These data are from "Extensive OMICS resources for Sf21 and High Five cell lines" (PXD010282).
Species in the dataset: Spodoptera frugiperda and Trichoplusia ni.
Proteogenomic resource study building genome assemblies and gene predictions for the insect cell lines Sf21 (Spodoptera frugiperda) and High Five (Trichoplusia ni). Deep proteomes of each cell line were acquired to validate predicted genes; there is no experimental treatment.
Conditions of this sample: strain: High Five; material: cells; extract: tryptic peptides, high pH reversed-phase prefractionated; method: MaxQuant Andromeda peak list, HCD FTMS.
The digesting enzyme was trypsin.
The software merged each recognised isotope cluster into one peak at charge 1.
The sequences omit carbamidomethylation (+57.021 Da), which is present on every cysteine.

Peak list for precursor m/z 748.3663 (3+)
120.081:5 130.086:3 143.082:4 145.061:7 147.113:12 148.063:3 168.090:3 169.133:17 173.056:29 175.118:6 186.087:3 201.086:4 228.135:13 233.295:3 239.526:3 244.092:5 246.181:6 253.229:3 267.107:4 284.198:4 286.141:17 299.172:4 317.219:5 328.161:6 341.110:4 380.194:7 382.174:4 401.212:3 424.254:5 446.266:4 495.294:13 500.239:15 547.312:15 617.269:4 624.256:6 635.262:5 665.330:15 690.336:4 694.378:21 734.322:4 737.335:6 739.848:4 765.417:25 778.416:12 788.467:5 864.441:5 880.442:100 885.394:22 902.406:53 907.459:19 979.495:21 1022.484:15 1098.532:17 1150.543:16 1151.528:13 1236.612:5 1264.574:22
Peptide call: [+43.0058]-ELIEHLEDQNVDAFTEAVK - 0.90
Mods: carbamylation on the N-terminus
Elemental formula: C97H151N25O36
Calculated mass: 2242.0754 Da
Precursor mass error: +0.8 ppm
Share of listed intensity explained: 60%
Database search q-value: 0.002
Source protein: Alpha-soluble NSF attachment protein isoform X2 (LOC113499619, A0A7E5W5J8)
Protein positions: 244-262
Taxon: Trichoplusia ni
Measured neutral mass: 2242.077 Da
Ion assignments: y8 = 880.442 | b1 = 173.056 | y7 = 765.417 | b10 = 1264.574 | y6 = 694.378 | y9 = 979.495 | b7 = 907.459 | b2 = 286.141 | b9 = 1150.543 | b8 = 1022.484 | b5 = 665.330 | y5 = 547.312 | y1 = 147.113 | b6 = 778.416 | a1 = 145.061 | internal IEH = 380.194 | y2 = 246.181 | y3 = 317.219 | internal DQ = 244.092 | immonium F = 120.081 | b12++ = 739.848 | y4 = 446.266 | internal EH = 267.107 | internal EA = 201.086 | y1-NH3 = 130.086